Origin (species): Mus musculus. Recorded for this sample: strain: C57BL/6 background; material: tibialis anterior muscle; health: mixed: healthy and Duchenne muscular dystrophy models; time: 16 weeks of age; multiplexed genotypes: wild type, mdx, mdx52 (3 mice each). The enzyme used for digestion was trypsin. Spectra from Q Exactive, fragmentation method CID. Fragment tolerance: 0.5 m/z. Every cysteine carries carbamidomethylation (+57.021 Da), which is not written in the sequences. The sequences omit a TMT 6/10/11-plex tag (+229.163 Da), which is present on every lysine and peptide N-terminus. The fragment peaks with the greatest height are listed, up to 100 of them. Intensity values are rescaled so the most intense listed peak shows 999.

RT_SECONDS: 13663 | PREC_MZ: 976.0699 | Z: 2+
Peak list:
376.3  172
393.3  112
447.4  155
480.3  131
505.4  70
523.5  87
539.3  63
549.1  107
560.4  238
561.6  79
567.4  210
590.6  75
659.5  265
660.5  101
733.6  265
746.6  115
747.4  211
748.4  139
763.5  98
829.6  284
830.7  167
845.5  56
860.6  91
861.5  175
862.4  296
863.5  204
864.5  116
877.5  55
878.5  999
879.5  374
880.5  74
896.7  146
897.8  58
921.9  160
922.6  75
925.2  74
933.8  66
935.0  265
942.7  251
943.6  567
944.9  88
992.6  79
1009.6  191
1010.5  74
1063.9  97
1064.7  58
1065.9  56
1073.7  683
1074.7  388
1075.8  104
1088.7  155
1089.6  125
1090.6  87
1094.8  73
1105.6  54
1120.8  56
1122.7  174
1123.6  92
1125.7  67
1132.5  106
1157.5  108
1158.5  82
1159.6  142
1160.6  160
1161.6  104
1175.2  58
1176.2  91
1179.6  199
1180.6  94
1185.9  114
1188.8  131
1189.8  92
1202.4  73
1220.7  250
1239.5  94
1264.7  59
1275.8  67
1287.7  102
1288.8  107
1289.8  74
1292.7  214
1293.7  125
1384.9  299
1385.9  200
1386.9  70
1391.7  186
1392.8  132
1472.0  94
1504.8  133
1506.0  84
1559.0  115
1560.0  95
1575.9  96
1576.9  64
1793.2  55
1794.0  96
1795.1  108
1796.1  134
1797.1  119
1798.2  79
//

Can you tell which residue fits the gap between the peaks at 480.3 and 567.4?
For a gap of 87.1, the match is serine (S), with residue mass 87.0.

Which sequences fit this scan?
YSSPVDMLGIVLAK (confidence 0.99)

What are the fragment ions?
{"y1": 376.3, "b1": 393.3, "y2": 447.4, "b2": 480.3, "a3": 539.3, "y3": 560.4, "y3 isotope": 561.6, "b3": 567.4, "y4": 659.5, "y4 isotope": 660.5, "b5": 763.5, "y6": 829.6, "y6 isotope": 830.7, "b6-H2O": 860.6, "b6": 878.5, "b6 isotope": 879.5, "y7": 942.7, "b7": 1009.6, "b7 isotope": 1010.5, "y8": 1073.7, "y8 isotope": 1074.7, "b8-NH3": 1105.6, "b8": 1122.7, "b8 isotope": 1123.6, "b9": 1179.6, "b9 isotope": 1180.6, "y9": 1188.8, "y9 isotope": 1189.8, "a10": 1264.7, "y10": 1287.7, "b10": 1292.7, "b10 isotope": 1293.7, "y11": 1384.9, "y11 isotope": 1385.9, "b11": 1391.7, "b11 isotope": 1392.8, "y12": 1472.0, "b12": 1504.8, "y13": 1559.0, "y13 isotope": 1560.0, "b13": 1575.9, "b13 isotope": 1576.9}

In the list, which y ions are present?
y1, y2, y3, y4, y6, y7, y8, y9, y10, y11, y12 and y13.